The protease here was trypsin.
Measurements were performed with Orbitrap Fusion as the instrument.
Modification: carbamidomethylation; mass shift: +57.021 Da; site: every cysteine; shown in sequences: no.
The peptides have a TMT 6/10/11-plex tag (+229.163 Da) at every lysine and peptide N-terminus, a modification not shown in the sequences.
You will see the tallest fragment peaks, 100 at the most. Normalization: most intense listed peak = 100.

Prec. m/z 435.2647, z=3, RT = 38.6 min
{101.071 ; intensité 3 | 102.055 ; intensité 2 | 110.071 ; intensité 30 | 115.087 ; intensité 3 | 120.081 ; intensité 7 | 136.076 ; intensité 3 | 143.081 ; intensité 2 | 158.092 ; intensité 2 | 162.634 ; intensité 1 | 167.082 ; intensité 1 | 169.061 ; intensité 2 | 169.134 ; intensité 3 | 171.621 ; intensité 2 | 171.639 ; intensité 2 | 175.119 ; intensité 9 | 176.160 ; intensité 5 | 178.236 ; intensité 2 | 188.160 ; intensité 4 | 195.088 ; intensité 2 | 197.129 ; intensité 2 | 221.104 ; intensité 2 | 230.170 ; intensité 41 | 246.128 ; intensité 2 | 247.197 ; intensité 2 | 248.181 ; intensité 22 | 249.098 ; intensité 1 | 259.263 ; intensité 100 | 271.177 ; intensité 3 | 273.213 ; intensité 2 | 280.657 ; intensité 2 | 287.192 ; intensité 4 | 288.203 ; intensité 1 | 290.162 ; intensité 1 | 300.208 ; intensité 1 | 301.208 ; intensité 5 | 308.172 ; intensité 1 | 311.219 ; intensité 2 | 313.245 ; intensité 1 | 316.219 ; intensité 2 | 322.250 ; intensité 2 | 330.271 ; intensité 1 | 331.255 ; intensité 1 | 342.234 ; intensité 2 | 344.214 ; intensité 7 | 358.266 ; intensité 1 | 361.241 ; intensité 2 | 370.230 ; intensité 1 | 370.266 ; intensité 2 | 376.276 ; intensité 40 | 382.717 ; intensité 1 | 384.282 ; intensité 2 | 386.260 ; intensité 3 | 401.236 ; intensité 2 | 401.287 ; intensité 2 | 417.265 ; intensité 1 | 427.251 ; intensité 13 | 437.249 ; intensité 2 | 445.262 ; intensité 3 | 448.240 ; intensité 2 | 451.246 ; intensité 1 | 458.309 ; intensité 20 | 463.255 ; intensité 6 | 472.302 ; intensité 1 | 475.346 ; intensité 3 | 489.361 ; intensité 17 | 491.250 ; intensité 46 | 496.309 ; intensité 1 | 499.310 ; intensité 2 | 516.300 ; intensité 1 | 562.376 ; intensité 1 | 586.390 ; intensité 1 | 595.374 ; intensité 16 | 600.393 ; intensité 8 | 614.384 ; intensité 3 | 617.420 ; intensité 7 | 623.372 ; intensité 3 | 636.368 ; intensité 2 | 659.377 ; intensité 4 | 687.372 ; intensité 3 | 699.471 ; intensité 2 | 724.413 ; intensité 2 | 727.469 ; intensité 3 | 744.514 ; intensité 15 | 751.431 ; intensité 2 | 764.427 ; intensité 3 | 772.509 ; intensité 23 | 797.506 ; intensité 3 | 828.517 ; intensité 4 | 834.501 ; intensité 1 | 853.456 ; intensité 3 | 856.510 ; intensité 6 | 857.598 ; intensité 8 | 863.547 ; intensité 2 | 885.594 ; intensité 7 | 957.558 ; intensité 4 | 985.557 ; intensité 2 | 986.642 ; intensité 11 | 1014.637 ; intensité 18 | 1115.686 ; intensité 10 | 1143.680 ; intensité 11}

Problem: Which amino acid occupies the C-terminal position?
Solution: Lysine, written K.

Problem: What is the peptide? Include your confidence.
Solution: GM[+15.9949]GPVQIK 0.95

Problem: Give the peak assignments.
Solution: 101.07 imm(Q) | 230.17 intact tag | 287.19 b1 | 358.27 y1-H2O | 370.23 b2-CH4SO | 376.28 y1 | 427.25 b3-CH4SO | 463.26 a3 | 489.36 y2 | 491.25 b3 | 600.39 y3-NH3 | 617.42 y3 | 623.37 b5-CH4SO | 659.38 a5 | 687.37 b5 | 751.43 b6-CH4SO

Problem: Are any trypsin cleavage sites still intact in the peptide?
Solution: No missed sites.